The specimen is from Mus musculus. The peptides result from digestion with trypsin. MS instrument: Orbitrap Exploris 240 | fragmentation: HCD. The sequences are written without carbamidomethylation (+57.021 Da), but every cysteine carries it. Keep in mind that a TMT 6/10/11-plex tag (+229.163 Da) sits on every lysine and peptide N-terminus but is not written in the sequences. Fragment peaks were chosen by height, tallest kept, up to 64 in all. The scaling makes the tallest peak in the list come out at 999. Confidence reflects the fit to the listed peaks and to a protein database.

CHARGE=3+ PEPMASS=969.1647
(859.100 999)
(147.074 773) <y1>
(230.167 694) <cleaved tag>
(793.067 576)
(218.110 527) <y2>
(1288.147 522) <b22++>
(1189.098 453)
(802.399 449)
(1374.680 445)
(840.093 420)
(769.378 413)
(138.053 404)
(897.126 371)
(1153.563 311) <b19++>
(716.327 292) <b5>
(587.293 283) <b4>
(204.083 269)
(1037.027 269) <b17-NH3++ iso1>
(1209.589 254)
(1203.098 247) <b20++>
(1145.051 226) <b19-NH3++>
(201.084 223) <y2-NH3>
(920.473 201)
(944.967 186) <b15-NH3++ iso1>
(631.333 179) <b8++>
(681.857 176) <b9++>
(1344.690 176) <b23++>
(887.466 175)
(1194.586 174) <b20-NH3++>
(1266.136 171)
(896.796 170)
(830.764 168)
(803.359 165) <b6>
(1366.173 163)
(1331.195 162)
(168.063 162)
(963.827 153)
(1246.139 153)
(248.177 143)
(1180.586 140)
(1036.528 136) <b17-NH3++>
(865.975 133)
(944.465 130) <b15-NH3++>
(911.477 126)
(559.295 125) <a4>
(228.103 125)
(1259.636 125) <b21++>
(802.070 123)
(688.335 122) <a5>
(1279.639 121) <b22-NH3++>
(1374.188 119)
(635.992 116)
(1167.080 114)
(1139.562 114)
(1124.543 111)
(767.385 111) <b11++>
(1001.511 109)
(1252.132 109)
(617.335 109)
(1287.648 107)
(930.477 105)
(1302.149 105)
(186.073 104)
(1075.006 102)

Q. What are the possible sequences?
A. GGNEESTKTGNAGSRLACGVIGIAQ
Confidence: near certain

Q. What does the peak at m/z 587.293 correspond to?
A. m/z 587.293 is labelled b4, which refers to the first 4 residues (GGNE), charge 1+.

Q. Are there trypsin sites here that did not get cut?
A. Missed after K8 and R15; count 2.